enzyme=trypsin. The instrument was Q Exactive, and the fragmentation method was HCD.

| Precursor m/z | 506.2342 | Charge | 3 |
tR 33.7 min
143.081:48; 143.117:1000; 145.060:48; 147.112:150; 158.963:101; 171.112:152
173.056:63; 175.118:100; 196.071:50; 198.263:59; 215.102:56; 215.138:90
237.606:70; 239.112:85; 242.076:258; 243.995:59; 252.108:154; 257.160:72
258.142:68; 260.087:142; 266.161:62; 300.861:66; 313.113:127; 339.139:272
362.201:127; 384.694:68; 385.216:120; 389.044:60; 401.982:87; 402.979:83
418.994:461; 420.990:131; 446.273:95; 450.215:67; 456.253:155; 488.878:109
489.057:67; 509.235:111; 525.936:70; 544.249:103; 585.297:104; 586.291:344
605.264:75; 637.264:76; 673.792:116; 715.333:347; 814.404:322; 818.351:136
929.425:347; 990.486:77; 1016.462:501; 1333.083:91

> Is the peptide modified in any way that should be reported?
No modifications to list.

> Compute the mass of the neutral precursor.
Result 1515.681 Da; calc: (m/z − 1.00728) × 3.

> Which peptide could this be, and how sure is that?
1) AVDGSASDVESHSQK - 0.99

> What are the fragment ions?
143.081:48 [none]; 143.117:1000 [a2]; 145.060:48 [int(GS)]; 147.112:150 [y1]; 158.963:101 [none]; 171.112:152 [b2]
173.056:63 [int(DG)]; 175.118:100 [none]; 196.071:50 [none]; 198.263:59 [none]; 215.102:56 [int(VD)]; 215.138:90 [none]
237.606:70 [none]; 239.112:85 [none]; 242.076:258 [int(DGS-H2O)]; 243.995:59 [none]; 252.108:154 [none]; 257.160:72 [y2-H2O]
258.142:68 [a3]; 260.087:142 [int(DGS)]; 266.161:62 [none]; 300.861:66 [none]; 313.113:127 [none]; 339.139:272 [none]
362.201:127 [y3]; 384.694:68 [none]; 385.216:120 [none]; 389.044:60 [none]; 401.982:87 [none]; 402.979:83 [none]
418.994:461 [none]; 420.990:131 [none]; 446.273:95 [none]; 450.215:67 [none]; 456.253:155 [none]; 488.878:109 [none]
489.057:67 [none]; 509.235:111 [none]; 525.936:70 [none]; 544.249:103 [y10^2]; 585.297:104 [none]; 586.291:344 [y5]
605.264:75 [none]; 637.264:76 [none]; 673.792:116 [y13^2]; 715.333:347 [y6]; 814.404:322 [y7]; 818.351:136 [none]
929.425:347 [y8]; 990.486:77 [none]; 1016.462:501 [y9]; 1333.083:91 [none]

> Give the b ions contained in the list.
b2.

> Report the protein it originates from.
Remodeling and spacing factor 1 (Rsf1, D3ZGQ8), residues 516 to 530; number of other genes with the same peptide: 1.

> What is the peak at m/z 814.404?
The peak at m/z 814.404 is the ion y7, which here means the last 7 residues (VESHSQK), charge 1+.

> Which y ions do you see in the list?
y1, y3, y5, y6, y7, y8, y9, y10 and y13.